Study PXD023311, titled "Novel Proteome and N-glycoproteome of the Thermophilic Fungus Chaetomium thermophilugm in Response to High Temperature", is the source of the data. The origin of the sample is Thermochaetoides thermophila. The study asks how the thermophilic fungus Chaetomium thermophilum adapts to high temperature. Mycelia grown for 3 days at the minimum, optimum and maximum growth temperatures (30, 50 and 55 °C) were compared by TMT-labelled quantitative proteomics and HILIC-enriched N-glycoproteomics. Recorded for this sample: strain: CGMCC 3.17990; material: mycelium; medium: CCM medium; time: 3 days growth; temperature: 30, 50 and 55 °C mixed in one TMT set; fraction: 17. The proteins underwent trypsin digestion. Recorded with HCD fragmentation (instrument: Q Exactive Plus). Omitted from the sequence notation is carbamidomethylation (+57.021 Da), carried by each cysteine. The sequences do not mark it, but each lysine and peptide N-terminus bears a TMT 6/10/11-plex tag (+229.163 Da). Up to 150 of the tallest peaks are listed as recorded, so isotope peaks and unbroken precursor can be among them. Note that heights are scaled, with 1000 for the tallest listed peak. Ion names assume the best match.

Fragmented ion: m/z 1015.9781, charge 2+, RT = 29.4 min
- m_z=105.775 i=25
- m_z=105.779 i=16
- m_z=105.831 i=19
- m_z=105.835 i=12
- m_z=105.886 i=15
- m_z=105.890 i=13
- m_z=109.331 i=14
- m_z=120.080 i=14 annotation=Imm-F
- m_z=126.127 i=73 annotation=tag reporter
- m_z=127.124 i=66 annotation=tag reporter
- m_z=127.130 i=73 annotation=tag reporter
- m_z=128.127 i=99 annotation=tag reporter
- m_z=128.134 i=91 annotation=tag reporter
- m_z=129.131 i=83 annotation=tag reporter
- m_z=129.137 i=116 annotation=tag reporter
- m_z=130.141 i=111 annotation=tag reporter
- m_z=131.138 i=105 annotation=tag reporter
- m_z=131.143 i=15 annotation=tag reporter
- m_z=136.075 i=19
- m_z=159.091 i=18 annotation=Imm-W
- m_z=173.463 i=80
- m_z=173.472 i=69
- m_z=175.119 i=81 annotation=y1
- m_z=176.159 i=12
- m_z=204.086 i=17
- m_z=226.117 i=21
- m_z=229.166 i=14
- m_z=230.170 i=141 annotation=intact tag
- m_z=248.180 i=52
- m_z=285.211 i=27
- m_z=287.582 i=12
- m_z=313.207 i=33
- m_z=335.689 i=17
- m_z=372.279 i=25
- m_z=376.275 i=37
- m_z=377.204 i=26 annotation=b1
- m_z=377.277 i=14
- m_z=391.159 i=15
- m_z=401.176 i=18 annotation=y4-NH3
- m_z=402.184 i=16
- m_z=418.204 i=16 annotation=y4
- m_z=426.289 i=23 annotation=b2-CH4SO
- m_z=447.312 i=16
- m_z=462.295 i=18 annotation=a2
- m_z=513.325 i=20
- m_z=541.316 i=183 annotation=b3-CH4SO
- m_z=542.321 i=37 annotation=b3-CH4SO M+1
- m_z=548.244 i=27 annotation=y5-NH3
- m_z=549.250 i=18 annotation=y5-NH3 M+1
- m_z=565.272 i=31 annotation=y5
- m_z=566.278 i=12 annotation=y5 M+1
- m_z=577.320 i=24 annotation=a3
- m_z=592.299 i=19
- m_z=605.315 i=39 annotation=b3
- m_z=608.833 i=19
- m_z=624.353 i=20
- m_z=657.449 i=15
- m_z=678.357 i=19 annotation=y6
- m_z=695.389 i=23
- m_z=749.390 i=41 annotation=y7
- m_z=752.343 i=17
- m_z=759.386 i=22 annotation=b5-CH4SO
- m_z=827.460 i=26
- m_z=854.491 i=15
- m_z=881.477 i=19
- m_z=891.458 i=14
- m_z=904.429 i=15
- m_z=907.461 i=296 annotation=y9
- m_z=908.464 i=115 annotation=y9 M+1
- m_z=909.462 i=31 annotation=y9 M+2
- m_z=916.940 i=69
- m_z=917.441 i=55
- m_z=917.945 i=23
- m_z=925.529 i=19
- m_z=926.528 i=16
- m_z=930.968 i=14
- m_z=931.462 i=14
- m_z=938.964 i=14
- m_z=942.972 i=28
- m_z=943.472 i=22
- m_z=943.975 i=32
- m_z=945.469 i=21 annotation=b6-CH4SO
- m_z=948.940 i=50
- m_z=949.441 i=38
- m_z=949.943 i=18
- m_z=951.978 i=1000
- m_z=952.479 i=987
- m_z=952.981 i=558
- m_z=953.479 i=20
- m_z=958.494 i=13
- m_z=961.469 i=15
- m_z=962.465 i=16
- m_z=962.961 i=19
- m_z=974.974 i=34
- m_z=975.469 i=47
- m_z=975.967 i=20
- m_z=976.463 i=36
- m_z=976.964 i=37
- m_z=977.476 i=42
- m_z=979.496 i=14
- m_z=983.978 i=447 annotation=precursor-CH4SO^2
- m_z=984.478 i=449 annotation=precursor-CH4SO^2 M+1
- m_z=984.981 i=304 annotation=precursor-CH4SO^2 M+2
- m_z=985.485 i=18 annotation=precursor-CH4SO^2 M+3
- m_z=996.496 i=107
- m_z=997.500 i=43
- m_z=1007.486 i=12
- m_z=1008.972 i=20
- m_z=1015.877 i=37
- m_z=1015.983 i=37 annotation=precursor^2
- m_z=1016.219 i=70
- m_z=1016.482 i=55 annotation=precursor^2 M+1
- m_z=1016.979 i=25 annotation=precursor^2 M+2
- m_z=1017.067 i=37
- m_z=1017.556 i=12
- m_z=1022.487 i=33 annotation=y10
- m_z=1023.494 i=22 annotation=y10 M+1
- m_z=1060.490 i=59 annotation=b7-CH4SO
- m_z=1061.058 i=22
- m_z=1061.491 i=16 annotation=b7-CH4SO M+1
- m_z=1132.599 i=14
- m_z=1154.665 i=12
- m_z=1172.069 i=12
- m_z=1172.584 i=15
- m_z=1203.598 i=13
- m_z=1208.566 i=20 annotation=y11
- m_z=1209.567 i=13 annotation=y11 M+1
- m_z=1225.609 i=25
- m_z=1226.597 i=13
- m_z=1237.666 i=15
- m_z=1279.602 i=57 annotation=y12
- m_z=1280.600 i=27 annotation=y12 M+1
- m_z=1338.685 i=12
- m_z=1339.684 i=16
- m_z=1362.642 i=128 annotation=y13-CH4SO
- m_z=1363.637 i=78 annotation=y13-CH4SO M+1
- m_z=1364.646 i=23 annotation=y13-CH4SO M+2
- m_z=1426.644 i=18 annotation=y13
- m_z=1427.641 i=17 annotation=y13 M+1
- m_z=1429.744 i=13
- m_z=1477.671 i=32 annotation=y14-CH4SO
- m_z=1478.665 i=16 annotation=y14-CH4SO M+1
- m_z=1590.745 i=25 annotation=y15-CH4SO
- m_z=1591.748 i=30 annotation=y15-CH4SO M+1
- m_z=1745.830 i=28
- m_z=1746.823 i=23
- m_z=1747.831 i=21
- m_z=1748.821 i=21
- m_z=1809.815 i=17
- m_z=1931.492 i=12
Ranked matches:
* M(ox)LDM(ox)AWDGTAIFGGER (prob. 99%)
Theoretical neutral mass: 2029.9440 Da | Bonds covered: 11 of 15 | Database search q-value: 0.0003 | Taxon: Chaetomium thermophilum | Neutral mass: 2029.942 Da | Residues the ladder does not order: L2-D3, G8-T9, G13-E15